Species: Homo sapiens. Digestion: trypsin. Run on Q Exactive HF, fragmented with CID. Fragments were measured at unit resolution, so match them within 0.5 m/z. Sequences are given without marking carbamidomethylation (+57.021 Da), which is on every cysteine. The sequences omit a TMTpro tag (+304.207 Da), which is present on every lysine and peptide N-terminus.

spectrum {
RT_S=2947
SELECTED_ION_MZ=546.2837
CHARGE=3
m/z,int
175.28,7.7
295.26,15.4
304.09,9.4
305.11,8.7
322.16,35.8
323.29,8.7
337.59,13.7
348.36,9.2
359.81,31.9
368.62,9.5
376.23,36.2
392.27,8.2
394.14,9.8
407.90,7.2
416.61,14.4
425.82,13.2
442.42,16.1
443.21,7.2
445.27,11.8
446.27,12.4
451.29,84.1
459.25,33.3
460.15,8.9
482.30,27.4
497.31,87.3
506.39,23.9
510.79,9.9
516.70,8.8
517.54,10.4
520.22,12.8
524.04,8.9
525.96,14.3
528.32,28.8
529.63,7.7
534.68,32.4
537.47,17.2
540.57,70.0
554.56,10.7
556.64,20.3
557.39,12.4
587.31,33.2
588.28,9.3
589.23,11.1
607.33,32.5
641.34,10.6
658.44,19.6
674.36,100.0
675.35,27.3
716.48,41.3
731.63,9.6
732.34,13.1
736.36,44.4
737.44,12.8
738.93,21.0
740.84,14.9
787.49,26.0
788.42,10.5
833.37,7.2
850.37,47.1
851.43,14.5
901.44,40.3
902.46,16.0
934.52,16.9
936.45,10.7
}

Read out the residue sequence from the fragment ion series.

The precursor at m/z 546.2837 with charge 3+ has a neutral mass of 1635.829 Da.

y series | from C-terminus | start H2O + H+ (19.018):
y1 175.28: +156.26 = R
y2 322.16: +146.88 = F
y3 459.25: +137.09 = H
y4 587.31: +128.06 = Q
y5 674.36: +87.05 = S
y6 787.49: +113.13 = L/I
y7 901.44: +113.95 = N
Difference between MH+ and the last y ion: 735.40 = residues left unassigned

Reading the b ions from the N-terminus, with a proton (1.007) as the start:
b1 392.27: +391.26 = S with the terminal +304.21
b2 506.39: +114.12 = N
b3 607.33: +100.94 = T
b4 736.36: +129.03 = E
b5 850.37: +114.01 = N

The peptide that matches is SNTENLSQHFR, with a calculated mass of 1635.829 Da. Telling L from I takes more than these masses.

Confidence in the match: high
Labelled peaks: y5 674.36; y7++ 451.29; p-H2O+++ 540.57; b5 850.37; b4 736.36; y7 901.44; y2 322.16; y3 459.25; y4 587.31; b3 607.33; b6++ 482.30; y5 isotope 675.35; y6 787.49; b2 506.39; b9++ 658.44; y7 isotope 902.46; b5 isotope 851.43; b7++ 525.96; y5++ 337.59; b5++ 425.82; b10++ 732.34; b4 isotope 737.44; y6 isotope 788.42; y6++ 394.14; y4 isotope 588.28; y3 isotope 460.15; b1 392.27; y1 175.28; b5-NH3 833.37